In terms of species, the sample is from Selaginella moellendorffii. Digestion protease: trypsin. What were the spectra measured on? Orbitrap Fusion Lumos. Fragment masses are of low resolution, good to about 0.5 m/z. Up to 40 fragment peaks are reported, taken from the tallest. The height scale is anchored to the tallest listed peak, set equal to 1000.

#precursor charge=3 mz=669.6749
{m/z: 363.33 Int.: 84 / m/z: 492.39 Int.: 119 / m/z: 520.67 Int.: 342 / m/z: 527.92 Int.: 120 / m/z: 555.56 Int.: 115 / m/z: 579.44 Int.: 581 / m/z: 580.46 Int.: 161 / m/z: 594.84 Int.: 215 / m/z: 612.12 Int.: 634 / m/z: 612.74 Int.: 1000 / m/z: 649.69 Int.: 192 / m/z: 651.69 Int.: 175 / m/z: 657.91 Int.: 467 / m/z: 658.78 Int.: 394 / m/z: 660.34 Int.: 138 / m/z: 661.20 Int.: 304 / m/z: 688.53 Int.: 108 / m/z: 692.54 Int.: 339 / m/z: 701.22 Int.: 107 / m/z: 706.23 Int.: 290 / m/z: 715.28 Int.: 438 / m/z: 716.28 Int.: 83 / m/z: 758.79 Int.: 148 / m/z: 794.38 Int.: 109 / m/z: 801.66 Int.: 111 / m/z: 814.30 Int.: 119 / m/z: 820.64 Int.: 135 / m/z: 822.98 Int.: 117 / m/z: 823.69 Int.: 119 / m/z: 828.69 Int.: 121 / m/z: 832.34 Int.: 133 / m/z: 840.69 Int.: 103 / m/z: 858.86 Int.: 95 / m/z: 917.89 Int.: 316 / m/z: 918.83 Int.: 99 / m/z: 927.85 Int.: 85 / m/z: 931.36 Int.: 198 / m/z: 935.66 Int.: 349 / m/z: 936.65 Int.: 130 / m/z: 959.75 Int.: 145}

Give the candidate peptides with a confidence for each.
  KIWMELGTLDQISESEK (very strong, 99%)

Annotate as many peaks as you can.
363.33 y3, 492.39 y4, 579.44 y5, 580.46 y5 isotope, 649.69 b11-H2O^2+, 651.69 y12-H2O^2+, 688.53 b5, 692.54 y6, 706.23 b12-H2O^2+, 715.28 b12^2+, 758.79 b13^2+, 801.66 b6, 814.30 b14-H2O^2+, 820.64 y7, 822.98 b14^2+, 840.69 b7-H2O, 931.36 b16^2+ or y16-H2O^2+, 935.66 y8, 936.65 y8 isotope, 959.75 b8

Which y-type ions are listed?
y3, y4, y5, y6, y7 and y8.

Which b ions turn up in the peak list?
b5, b6, b8, b12, b13 and b14.